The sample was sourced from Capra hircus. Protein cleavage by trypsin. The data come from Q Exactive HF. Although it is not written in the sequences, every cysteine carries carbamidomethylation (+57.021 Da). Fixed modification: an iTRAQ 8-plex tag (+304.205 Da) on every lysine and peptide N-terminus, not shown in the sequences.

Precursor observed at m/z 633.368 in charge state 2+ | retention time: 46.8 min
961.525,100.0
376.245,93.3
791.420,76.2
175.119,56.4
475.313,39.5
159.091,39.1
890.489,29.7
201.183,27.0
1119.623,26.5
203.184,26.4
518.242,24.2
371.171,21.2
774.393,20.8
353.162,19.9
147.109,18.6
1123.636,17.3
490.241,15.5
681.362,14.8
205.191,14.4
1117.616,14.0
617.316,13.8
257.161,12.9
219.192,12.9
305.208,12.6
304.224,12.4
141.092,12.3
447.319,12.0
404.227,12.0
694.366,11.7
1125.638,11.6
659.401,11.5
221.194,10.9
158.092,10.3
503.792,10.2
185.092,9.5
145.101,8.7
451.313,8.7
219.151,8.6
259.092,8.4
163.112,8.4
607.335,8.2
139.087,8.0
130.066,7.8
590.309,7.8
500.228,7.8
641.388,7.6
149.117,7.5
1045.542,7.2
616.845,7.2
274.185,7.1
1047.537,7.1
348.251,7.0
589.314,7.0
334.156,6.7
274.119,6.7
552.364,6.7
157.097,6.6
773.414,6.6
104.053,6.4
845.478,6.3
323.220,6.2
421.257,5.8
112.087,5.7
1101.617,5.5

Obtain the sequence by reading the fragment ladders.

Precursor m/z 633.368 at 2+ works out to 1264.721 Da neutral mass.

For the y series, read from the C-terminus and start from water plus a proton (19.018):
y1 175.119: +156.101 = R
y2 274.185: +99.066 = V
y3 421.257: +147.072 = F
y4 607.335: +186.078 = W
y5 694.366: +87.031 = S
y6 791.420: +97.054 = P
y7 890.489: +99.069 = V
From the last y ion up to MH+: 375.24 = A with the terminal +304.21

Reading from the N-terminal end, the b series starts at a proton (1.007):
b1 376.245: +375.238 = A with the terminal +304.21
b2 475.313: +99.068 = V
b4 659.401: +184.088 = a gap that fits P + S (order open)
b5 845.478: +186.077 = W
Gap between the last b ion and the whole peptide (MH+, less water): 402.24 = unidentified residues

We match the spectrum to AVPSWFVR, calculated mass 1264.723 Da.

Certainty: 0.99
Annotation: 175.119: y1, 274.185: y2, 421.257: y3, 607.335: y4, 694.366: y5, 791.420: y6, 890.489: y7, 376.245: b1, 475.313: b2, 659.401: b4, 845.478: b5, 158.092: y1-NH3, 257.161: y2-NH3, 404.227: y3-NH3, 590.309: y4-NH3, 773.414: y6-H2O, 774.393: y6-NH3, 641.388: b4-H2O, 348.251: a1, 447.319: a2, 157.097: int(PS-CO), 185.092: int(PS), 274.119: int(SW), 334.156: int(WF), 353.162: int(PSW-H2O), 371.171: int(PSW), 518.242: int(PSWF), 112.087: imm R-NH3, 159.091: imm W